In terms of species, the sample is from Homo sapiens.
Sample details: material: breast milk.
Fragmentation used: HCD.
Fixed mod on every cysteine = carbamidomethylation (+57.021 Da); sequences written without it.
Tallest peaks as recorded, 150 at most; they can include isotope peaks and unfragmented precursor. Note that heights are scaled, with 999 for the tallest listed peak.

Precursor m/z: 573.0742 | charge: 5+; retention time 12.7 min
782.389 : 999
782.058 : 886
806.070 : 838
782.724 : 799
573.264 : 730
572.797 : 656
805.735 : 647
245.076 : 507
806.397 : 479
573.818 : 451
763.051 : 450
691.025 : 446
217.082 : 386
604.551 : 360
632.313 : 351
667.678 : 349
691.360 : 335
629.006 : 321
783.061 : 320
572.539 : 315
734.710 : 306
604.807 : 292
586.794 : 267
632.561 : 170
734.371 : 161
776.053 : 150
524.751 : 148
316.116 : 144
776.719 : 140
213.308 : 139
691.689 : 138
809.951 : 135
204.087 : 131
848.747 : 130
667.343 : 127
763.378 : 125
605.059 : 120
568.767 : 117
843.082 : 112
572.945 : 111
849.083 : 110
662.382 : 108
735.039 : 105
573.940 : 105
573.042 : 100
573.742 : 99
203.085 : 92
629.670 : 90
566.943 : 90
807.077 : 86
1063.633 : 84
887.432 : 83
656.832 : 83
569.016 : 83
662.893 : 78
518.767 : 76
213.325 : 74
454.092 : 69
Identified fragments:
662.382	y_12++
809.951	y_15++ +GTH
629.006	y_17+++ +HE
667.343	y_18+++ +D
691.025	y_19+++ +A
763.051	y_21+++ +SE
782.058	y_22+++ +G
805.735	y_23+++ +A
848.747	y_24+++ +E
203.085	b_2 +MA
316.116	ADE internal
691.360	y_19+++ M+1
691.689	y_19+++ M+2
782.389	y_22+++ M+1
782.724	y_22+++ M+2
783.061	y_22+++ M+3
806.070	y_23+++ M+1
806.397	y_23+++ M+2
849.083	y_24+++ M+1
Sequence: MADEAGSEADHEGTHSTKRGHAKSRPV
Probability correct: 90%
Calculated mass: 2860.3271 Da | Explained intensity: 49% | Protein: Fibrinogen alpha chain (FGA, P02671) | Taxon: Homo sapiens